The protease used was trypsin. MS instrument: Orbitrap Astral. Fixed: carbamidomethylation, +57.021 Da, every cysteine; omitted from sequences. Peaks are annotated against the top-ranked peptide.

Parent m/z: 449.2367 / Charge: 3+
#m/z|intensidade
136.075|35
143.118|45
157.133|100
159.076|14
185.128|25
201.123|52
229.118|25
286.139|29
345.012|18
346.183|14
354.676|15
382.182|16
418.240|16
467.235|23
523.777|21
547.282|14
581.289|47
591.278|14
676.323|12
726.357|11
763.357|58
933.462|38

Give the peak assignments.
418.240 → y3 +DRK
547.282 → y4 +E
676.323 → y5 +E
763.357 → y6 +S
382.182 → y6(2+)
933.462 → y8 +GI
467.235 → y8(2+)
523.777 → y9(2+) +I
581.289 → y10(2+) +D
185.128 → b2 +AI
157.133 → a2
201.123 → int. IS
229.118 → int. ID
286.139 → int. DIG

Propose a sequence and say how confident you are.
AIDIGISEEDRK
Probability: 0.99

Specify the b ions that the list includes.
b2.